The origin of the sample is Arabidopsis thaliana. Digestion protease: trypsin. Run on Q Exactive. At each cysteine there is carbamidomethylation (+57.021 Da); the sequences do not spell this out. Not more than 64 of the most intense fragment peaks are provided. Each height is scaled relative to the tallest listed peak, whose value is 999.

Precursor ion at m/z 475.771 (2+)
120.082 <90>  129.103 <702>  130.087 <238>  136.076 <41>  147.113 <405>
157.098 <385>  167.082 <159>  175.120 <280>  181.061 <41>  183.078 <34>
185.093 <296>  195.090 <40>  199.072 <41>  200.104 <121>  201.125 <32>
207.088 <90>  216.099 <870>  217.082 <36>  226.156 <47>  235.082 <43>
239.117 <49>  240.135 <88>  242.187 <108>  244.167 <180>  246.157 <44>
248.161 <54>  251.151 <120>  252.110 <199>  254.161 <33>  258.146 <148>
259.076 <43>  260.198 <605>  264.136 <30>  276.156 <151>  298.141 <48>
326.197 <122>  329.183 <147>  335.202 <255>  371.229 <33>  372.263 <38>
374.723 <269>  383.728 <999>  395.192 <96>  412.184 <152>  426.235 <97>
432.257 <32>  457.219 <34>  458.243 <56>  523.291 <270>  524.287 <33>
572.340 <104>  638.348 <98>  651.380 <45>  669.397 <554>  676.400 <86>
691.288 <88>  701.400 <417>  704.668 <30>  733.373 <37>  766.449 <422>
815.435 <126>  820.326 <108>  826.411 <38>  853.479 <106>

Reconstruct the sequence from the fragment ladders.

Converting the precursor at m/z 475.771 (2+) to neutral mass gives 949.527 Da.

y fragments, read from the C-terminus, starting with one water and one proton (19.018):
y1 147.113: +128.095 = K
y2 244.167: +97.054 = P
y3 372.263: +128.096 = K
y5 572.340: +200.077 = a gap that fits A + E (order open)
y6 669.397: +97.057 = P
y7 766.449: +97.052 = P
y8 853.479: +87.030 = S
From the end of the y ladder to the whole peptide (MH+): 97.06 = P

That gives PSPP<gap 200.077>KPK; these steps do not settle the rest.

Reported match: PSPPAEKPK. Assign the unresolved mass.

The gap of 200.077 is AE, calculated 200.080.
Total: 949.523 Da calculated, 949.527 Da from the precursor.

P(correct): 99%
Marked peaks: 383.728 y7++; 129.103 y1-H2O; 669.397 y6; 766.449 y7; 147.113 y1; 157.098 a2; 185.093 b2; 523.291 internal PPAEK; 374.723 y7-H2O++; 335.202 y6++; 130.087 y1-NH3; 244.167 y2; 167.082 b2-H2O; 258.146 internal EK; 329.183 internal AEK; 326.197 y6-H2O++; 853.479 y8; 572.340 y5; 426.235 internal PAEK; 395.192 internal PPAE; 240.135 internal EK-H2O; 298.141 internal PAE; 226.156 y2-H2O; 651.380 y6-H2O; 372.263 y3; 264.136 b3-H2O